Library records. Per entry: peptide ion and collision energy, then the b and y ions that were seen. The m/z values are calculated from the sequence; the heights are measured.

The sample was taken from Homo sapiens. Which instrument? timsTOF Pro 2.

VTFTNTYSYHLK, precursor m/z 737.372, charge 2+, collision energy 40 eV
348.192 39 = b3
397.256 66 = y3
647.351 18 = y5
664.330 74 = b6
810.414 50 = y6
911.462 58 = y7
1025.505 100 = y8
1126.553 56 = y9
1273.621 25 = y10
1327.632 52 = b11

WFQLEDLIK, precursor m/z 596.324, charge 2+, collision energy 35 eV
260.197 100 = y2
334.155 68 = b2
617.350 43 = y5
730.435 34 = y6
858.493 77 = y7
1005.562 65 = y8

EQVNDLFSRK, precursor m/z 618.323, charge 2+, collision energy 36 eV
357.177 7 = b3
390.246 58 = y3
537.314 28 = y4
586.247 84 = b5
765.425 78 = y6
879.468 100 = y7
978.537 34 = y8
1106.595 53 = y9

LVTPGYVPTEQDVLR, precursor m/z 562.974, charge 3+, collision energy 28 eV
314.207 35 = b3
387.271 26 = y3
468.282 33 = b5
479.254 81 = y8 2+
502.298 47 = y4
630.357 67 = y5
631.345 40 = b6
687.357 41 = y12 2+
730.413 32 = b7
737.880 54 = y13 2+
759.400 64 = y6
860.447 25 = y7
957.500 100 = y8
1057.556 18 = b10

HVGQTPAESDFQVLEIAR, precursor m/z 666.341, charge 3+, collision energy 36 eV
359.240 39 = y3
410.701 57 = b8 2+
422.215 30 = b4
488.283 72 = y4
488.285 27 = y8 2+
523.262 38 = b5
601.367 100 = y5
649.294 59 = b12 2+
691.352 98 = b7
700.435 40 = y6
737.880 49 = y13 2+
820.395 43 = b8
828.494 32 = y7
907.427 32 = b9
975.562 28 = y8
1022.454 43 = b10
1169.522 36 = b11
1177.621 38 = y10
1297.581 28 = b12
1306.664 30 = y11

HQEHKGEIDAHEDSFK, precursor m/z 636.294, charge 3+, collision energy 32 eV
266.125 65 = b2
294.181 67 = y2
330.664 58 = b5 2+
381.213 8 = y3
395.167 83 = b3
423.696 90 = b7 2+
474.707 63 = y8 2+
496.240 40 = y4
532.226 49 = b4
537.752 65 = b9 2+
573.270 93 = b10 2+
625.283 43 = y5
641.800 100 = b11 2+
660.321 50 = b5
688.328 49 = y12 2+
706.321 79 = b12 2+
756.857 54 = y13 2+
762.342 59 = y6
763.835 47 = b13 2+
807.351 92 = b14 2+
821.379 79 = y14 2+
833.379 39 = y7
846.385 90 = b7
885.408 62 = y15 2+
948.406 18 = y8
959.469 31 = b8
1061.490 56 = y9
1074.496 15 = b9
1145.533 47 = b10
1190.532 36 = y10
1247.554 40 = y11

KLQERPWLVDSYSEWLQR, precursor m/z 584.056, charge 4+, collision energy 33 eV
303.178 49 = y2
416.262 29 = y3
575.840 70 = b9 2+
602.341 47 = y4
633.354 65 = b10 2+
655.389 7 = b5
676.870 46 = b11 2+
698.349 58 = y11 2+
731.383 100 = y5
758.401 88 = b12 2+
801.917 57 = b13 2+
818.416 41 = y6
866.439 50 = b14 2+
982.487 14 = y15 2+

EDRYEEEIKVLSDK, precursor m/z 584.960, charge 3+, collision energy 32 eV
262.140 45 = y2
349.172 66 = y3
411.667 45 = b6 2+
462.256 37 = y4
476.188 36 = b7 2+
561.324 43 = y5
564.241 34 = b4
646.312 39 = b10 2+
676.851 41 = y11 2+
689.419 31 = y6
693.284 36 = b5
746.370 40 = b12 2+
802.503 28 = y7
803.883 25 = b13 2+
812.415 46 = y13 2+
822.326 100 = b6
951.369 96 = b7
1060.589 13 = y9
1064.453 47 = b8
1192.548 25 = b9

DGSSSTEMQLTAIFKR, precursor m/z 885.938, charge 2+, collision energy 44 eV
260.088 100 = b3
303.214 80 = y2
450.282 54 = y3
535.199 53 = b6
563.366 52 = y4
634.404 75 = y5
664.242 10 = b7
735.451 75 = y6
795.283 52 = b8
848.535 76 = y7
976.594 93 = y8
1107.634 86 = y9
1137.473 45 = b11
1208.510 44 = b12
1236.677 19 = y10
1321.594 22 = b13
1424.757 60 = y12

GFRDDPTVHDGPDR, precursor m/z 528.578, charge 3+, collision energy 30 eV
344.656 60 = b6 2+
348.657 38 = y6 2+
387.199 36 = y3
398.191 50 = y7 2+
444.220 44 = y4
448.715 69 = y8 2+
476.225 21 = b4
497.241 100 = y9 2+
513.244 50 = b9 2+
559.247 5 = y5
570.757 56 = b10 2+
591.252 69 = b5
696.306 98 = y6
789.353 36 = b7
795.374 46 = y7
888.421 65 = b8
896.422 18 = y8
1025.480 27 = b9

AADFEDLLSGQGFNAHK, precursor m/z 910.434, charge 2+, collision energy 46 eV
355.209 65 = y3
405.177 34 = b4
469.252 84 = y4
534.219 33 = b5
616.320 24 = y5
649.246 46 = b6
673.342 15 = y6
762.330 41 = b7
801.400 40 = y7
858.422 42 = y8
875.415 100 = b8
945.454 47 = y9
962.447 35 = b9
1019.468 50 = b10
1058.538 32 = y10
1147.527 17 = b11
1171.622 46 = y11
1204.548 22 = b12
1286.649 69 = y12
1415.691 47 = y13
1536.697 17 = b15

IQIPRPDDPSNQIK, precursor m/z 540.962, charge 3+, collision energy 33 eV
242.150 48 = b2
502.298 67 = y4
560.293 45 = b10 2+
617.315 45 = b11 2+
633.826 100 = y11 2+
686.383 56 = y6
690.367 98 = y12 2+
754.397 83 = y13 2+
801.410 89 = y7
916.437 51 = y8
935.495 58 = b8
1013.490 36 = y9
1233.622 61 = b11
1266.644 50 = y11
1361.681 32 = b12

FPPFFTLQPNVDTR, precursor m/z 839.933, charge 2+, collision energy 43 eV
245.128 37 = b2
276.167 41 = y2
342.181 57 = b3
489.250 53 = b4
490.262 86 = y4
636.318 100 = b5
701.358 98 = y6
737.366 55 = b6
829.416 18 = y7
850.450 36 = b7
942.500 36 = y8
978.508 52 = b8
1043.548 21 = y9
1190.616 53 = y10
1337.685 14 = y11
1434.738 45 = y12

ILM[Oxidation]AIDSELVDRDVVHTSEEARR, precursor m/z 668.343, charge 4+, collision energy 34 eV
374.211 55 = b3
445.248 23 = b4
531.300 27 = y4
744.374 67 = b13 2+
747.374 50 = y6
760.391 100 = b7
785.390 75 = y13 2+
843.443 57 = b15 2+
985.481 47 = y8
999.504 68 = y17 2+
1057.017 50 = y18 2+